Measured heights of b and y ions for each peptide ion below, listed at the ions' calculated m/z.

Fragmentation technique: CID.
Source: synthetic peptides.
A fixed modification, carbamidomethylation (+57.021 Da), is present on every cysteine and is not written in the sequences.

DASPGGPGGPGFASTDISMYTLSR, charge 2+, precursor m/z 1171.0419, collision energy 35
1. 476.283 [2] "y4+"
2. 639.346 [3] "y5+"
3. 696.295 [1] "b9+"
4. 770.387 [2] "y6+"
5. 857.419 [9] "y7+"
6. 928.946 [17] "y18++"
7. 957.457 [5] "y19++"
8. 970.503 [4] "y8+"
9. 985.967 [2] "y20++"
10. 997.437 [4] "b12+"
11. 1034.494 [100] "y21++"
12. 1068.474 [4] "b13+"
13. 1078.010 [21] "y22++"
14. 1085.530 [3] "y9+"
15. 1113.528 [5] "y23++"
16. 1186.577 [3] "y10+"
17. 1273.609 [8] "y11+"
18. 1344.646 [8] "y12+"
19. 1484.665 [3] "b17+"
20. 1491.715 [2] "y13+"
21. 1645.789 [8] "y15+"
22. 1702.811 [4] "y16+"
23. 1856.885 [1] "y18+"
24. 1865.801 [1] "b20+"

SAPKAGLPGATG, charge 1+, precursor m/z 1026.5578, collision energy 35
1. 384.224 [4] "b4+"
2. 402.198 [17] "y5+"
3. 455.261 [7] "b5+"
4. 512.283 [6] "b6+"
5. 515.282 [4] "y6+"
6. 625.367 [63] "b7+"
7. 643.341 [4] "y8+"
8. 722.420 [2] "b8+"
9. 771.436 [4] "y9+"
10. 779.441 [4] "b9+"
11. 850.478 [38] "b10+"
12. 868.489 [100] "y10+"
13. 939.526 [2] "y11+"
14. 951.526 [29] "b11+"

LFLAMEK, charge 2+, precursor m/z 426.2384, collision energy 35
1. 261.160 [36] "b2+"
2. 374.244 [6] "b3+"
3. 407.196 [4] "y3+"
4. 445.281 [2] "b4+"
5. 478.233 [17] "y4+"
6. 591.317 [100] "y5+"
7. 738.385 [10] "y6+"

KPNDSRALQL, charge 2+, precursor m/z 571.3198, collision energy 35
1. 226.155 [13] "b2+"
2. 260.160 [7] "y2+"
3. 271.632 [2] "b5++"
4. 340.198 [3] "b3+"
5. 373.245 [2] "y3+"
6. 385.201 [27] "b7++"
7. 401.725 [2] "y7++"
8. 441.743 [28] "b8++"
9. 455.225 [37] "b4+"
10. 458.746 [11] "y8++"
11. 505.773 [100] "b9++"
12. 507.272 [92] "y9++"
13. 542.257 [2] "b5+"
14. 600.383 [3] "y5+"
15. 687.415 [71] "y6+"
16. 698.358 [5] "b6+"
17. 769.395 [2] "b7+"
18. 802.442 [21] "y7+"
19. 882.479 [19] "b8+"
20. 916.485 [35] "y8+"
21. 1010.538 [3] "b9+"
22. 1013.537 [75] "y9+"

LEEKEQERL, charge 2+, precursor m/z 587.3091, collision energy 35
1. 243.134 [17] "b2+"
2. 288.203 [13] "y2+"
3. 372.177 [9] "b3+"
4. 401.725 [17] "y6++"
5. 417.246 [13] "y3+"
6. 466.246 [100] "y7++"
7. 500.271 [4] "b4+"
8. 521.762 [87] "b8++"
9. 530.767 [78] "y8++"
10. 545.304 [43] "y4+"
11. 629.314 [9] "b5+"
12. 674.347 [74] "y5+"
13. 802.442 [26] "y6+"
14. 886.415 [9] "b7+"
15. 931.484 [30] "y7+"

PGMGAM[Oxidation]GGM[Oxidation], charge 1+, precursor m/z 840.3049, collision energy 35
1. 280.096 [6] "y3+"
2. 286.122 [1] "b3+"
3. 343.143 [4] "b4+"
4. 414.181 [29] "b5+"
5. 427.132 [43] "y4+"
6. 498.169 [22] "y5+"
7. 555.190 [52] "y6+"
8. 561.216 [82] "b6+"
9. 618.237 [17] "b7+"
10. 675.259 [100] "b8+"
11. 686.231 [53] "y7+"
12. 743.252 [26] "y8+"

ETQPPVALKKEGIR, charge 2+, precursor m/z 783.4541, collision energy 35
1. 345.224 [4] "y3+"
2. 474.267 [2] "y4+"
3. 555.853 [5] "y10++"
4. 602.362 [5] "y5+"
5. 604.380 [100] "y11++"
6. 668.409 [2] "y12++"
7. 718.933 [8] "y13++"
8. 723.367 [1] "b7+"
9. 730.457 [5] "y6+"
10. 836.451 [1] "b8+"
11. 843.541 [6] "y7+"
12. 914.578 [10] "y8+"
13. 1013.647 [1] "y9+"
14. 1092.641 [1] "b10+"
15. 1110.699 [10] "y10+"
16. 1207.752 [25] "y11+"
17. 1221.684 [2] "b11+"
18. 1391.789 [1] "b13+"

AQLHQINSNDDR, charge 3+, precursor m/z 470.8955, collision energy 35
1. 175.119 [2] "y1+"
2. 200.103 [15] "b2+"
3. 260.112 [2] "y4++"
4. 290.146 [14] "y2+"
5. 303.628 [3] "y5++"
6. 313.187 [3] "b3+"
7. 346.198 [10] "b6++"
8. 360.649 [7] "y6++"
9. 403.219 [20] "b7++"
10. 405.173 [9] "y3+"
11. 417.191 [2] "y7++"
12. 446.735 [7] "b8++"
13. 450.246 [3] "b4+"
14. 481.220 [1] "y8++"
15. 503.757 [4] "b9++"
16. 519.216 [12] "y4+"
17. 549.750 [8] "y9++"
18. 561.270 [12] "b10++"
19. 578.305 [3] "b5+"
20. 606.248 [100] "y5+"
21. 618.784 [3] "b11++"
22. 670.321 [2] "y11++"
23. 691.389 [8] "b6+"
24. 720.291 [16] "y6+"
25. 805.432 [4] "b7+"

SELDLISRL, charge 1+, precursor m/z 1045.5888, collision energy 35
1. 330.166 [2] "b3+"
2. 375.235 [3] "y3+"
3. 445.193 [5] "b4+"
4. 488.319 [23] "y4+"
5. 558.277 [9] "b5+"
6. 601.403 [100] "y5+"
7. 671.361 [4] "b6+"
8. 716.430 [8] "y6+"
9. 758.393 [1] "b7+"
10. 829.514 [48] "y7+"
11. 914.494 [33] "b8+"
12. 958.557 [1] "y8+"

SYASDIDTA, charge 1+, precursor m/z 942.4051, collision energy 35
1. 322.140 [3] "b3+"
2. 409.172 [2] "b4+"
3. 419.214 [3] "y4+"
4. 524.199 [17] "b5+"
5. 534.241 [3] "y5+"
6. 621.273 [11] "y6+"
7. 637.283 [56] "b6+"
8. 692.310 [16] "y7+"
9. 752.310 [59] "b7+"
10. 853.357 [100] "b8+"

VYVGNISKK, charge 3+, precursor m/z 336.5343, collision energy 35
1. 263.139 [19] "b2+"
2. 323.698 [10] "y6++"
3. 362.240 [4] "y3+"
4. 373.232 [100] "y7++"
5. 454.764 [57] "y8++"
6. 646.388 [2] "y6+"

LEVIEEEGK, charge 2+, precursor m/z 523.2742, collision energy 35
1. 204.134 [2] "y2+"
2. 243.134 [48] "b2+"
3. 333.177 [2] "y3+"
4. 342.202 [16] "b3+"
5. 402.211 [4] "y7++"
6. 455.286 [8] "b4+"
7. 462.219 [7] "y4+"
8. 584.329 [3] "b5+"
9. 591.262 [23] "y5+"
10. 704.346 [41] "y6+"
11. 713.372 [2] "b6+"
12. 803.415 [100] "y7+"
13. 842.414 [3] "b7+"
14. 932.457 [4] "y8+"

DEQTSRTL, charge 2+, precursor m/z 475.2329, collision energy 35
1. 233.150 [62] "y2+"
2. 245.077 [48] "b2+"
3. 353.198 [78] "y6++"
4. 359.162 [11] "b6++"
5. 373.135 [41] "b3+"
6. 389.251 [25] "y3+"
7. 409.686 [71] "b7++"
8. 417.719 [5] "y7++"
9. 561.215 [6] "b5+"
10. 577.330 [100] "y5+"
11. 705.389 [71] "y6+"
12. 717.316 [93] "b6+"
13. 818.364 [40] "b7+"